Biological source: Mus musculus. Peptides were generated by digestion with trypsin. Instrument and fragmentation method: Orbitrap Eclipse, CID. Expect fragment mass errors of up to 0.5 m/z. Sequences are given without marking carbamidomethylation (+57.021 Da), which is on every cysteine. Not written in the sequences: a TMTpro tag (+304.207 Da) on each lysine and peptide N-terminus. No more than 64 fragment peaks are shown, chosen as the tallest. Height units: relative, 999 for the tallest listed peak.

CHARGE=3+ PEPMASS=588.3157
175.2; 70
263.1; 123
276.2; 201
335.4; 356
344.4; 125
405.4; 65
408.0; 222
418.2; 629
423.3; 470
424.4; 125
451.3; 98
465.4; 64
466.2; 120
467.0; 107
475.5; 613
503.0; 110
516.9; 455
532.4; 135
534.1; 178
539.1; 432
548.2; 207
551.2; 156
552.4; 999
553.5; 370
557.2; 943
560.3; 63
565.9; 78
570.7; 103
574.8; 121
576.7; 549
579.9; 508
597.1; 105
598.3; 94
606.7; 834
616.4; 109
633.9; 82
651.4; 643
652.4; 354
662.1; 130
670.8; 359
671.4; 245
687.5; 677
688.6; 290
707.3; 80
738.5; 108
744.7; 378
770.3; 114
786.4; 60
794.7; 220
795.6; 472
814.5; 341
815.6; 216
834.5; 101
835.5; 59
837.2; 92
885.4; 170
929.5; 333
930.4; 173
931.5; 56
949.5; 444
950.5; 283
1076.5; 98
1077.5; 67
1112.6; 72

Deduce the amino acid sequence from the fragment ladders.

Neutral mass 1761.925 Da (precursor m/z 588.3157, 3+).

y-ion ladder, read starting at the C-terminus, from H2O plus a proton (19.018):
y1 175.2: +156.2 = R
y2 276.2: +101.0 = T
y3 423.3: +147.1 = F
y4 552.4: +129.1 = E
y5 651.4: +99.0 = V
y6 814.5: +163.1 = Y
y7 929.5: +115.0 = D
y8 1076.5: +147.0 = F
MH+ exceeds the last y ion by 686.4, corresponding to an open gap

b series (read from the N-terminus; start 1.007, a proton):
b? 616.4: +615.4 = an open gap
b? 687.5: +71.1 = A
b? 834.5: +147.0 = F
b? 949.5: +115.0 = D
b? 1112.6: +163.1 = Y

These singly charged ions give only part of the sequence: [615.4 Da]AFDYVEFTR.

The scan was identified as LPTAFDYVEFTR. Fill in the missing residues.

The gap of 615.4 is [+304.2071]-LPT, calculated 615.392.
The whole peptide comes to 1761.926 Da, against 1761.925 measured.

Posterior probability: 0.99
Marked peaks: y1 +R at 175.2 | y2 +T at 276.2 | y3 +F at 423.3 | y4 +E at 552.4 | y5 +V at 651.4 | y6 +Y at 814.5 | y6++ at 408.0 | y7 +D at 929.5 | y7++ at 465.4 | y8 +F at 1076.5 | y8++ at 539.1 | b3 +LPT at 616.4 | b4 +A at 687.5 | b4++ at 344.4 | b5 +F at 834.5 | b6 +D at 949.5 | b6++ at 475.5 | b7 +Y at 1112.6 | b7++ at 557.2 | b8++ +V at 606.7 | b9++ +E at 670.8 | b10++ +F at 744.7 | y3-H2O at 405.4 | b9-H2O++ at 662.1 | y3 iso1 at 424.4 | y4 iso1 at 553.5 | y5 iso1 at 652.4 | b4 iso1 at 688.6 | y6 iso1 at 815.6 | b5 iso1 at 835.5 | y7 iso1 at 930.4 | b6 iso1 at 950.5 | y8 iso1 at 1077.5